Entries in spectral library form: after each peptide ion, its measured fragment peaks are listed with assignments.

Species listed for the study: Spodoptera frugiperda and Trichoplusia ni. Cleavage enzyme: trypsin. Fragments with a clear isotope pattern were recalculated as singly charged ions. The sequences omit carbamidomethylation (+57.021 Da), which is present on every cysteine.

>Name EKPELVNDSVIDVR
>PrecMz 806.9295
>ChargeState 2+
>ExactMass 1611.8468
Product m/z	Intensity	Annotation
120.457	25
129.103	220
136.075	44
147.113	33
158.093	34	y1-NH3
175.120	47	y1
179.986	35
186.088	50
193.098	209
199.108	31	int. PE-CO
221.093	351
226.156	37	int. KP
227.103	176	int. PE
229.362	27
240.134	161	b2-H2O
244.167	252
245.167	35
253.655	34
274.188	461	y2
292.131	260
340.186	259	int. PEL
375.205	38
603.617	37
661.335	110	b12-H2O²⁺
688.400	168	y6
732.372	143
741.344	47
747.853	53
762.865	64
763.353	52
803.424	54	y7
831.449	49
917.470	369	y8
932.489	138
1016.532	322	y9
1082.549	47
1093.527	92
1129.621	256	y10
1206.585	43
1207.560	65
1258.668	41	y11
1259.659	53
1355.720	999	y12
Probability correct: 0.99

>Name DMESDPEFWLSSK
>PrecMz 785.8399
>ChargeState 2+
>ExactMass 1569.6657
Product m/z	Intensity	Annotation
129.102	24	y1-H2O
147.113	34	y1
153.066	20
171.077	324
181.061	21
199.072	48	int. ES-H2O
199.108	19	int. PE-CO
217.082	18	int. ES
219.080	673	a2
227.103	88	int. PE
229.064	35	b2-H2O
234.145	67	y2
247.075	301	b2
261.090	35	int. ME
296.089	26
314.098	57	int. ESD-H2O
321.178	197	y3
332.108	33	int. ESD
334.156	42	int. FW
342.130	22	int. DPE
348.123	21	a3
358.107	25	b3-H2O
374.171	122	int. PEF
376.117	152	b3
434.262	194	y4
445.138	22	b4-H2O
463.152	25	b4
489.198	25	int. DPEF
516.258	14
532.259	35
540.195	18
560.164	19	b5-H2O
560.252	73	int. PEFW
576.225	30
620.340	194	y5
645.341	37
673.336	84	int. PEFWL
675.281	31
705.278	16
760.369	33	int. PEFWLS
762.312	40
767.409	188	y6
788.367	21
875.398	39
891.353	21
896.451	53	y7
951.336	16	b8
975.492	58	y8-H2O
993.505	999	y8
1108.530	151	y9
1195.564	296	y10
1306.590	57	y11-H2O
1324.610	168	y11
Probability correct: 0.99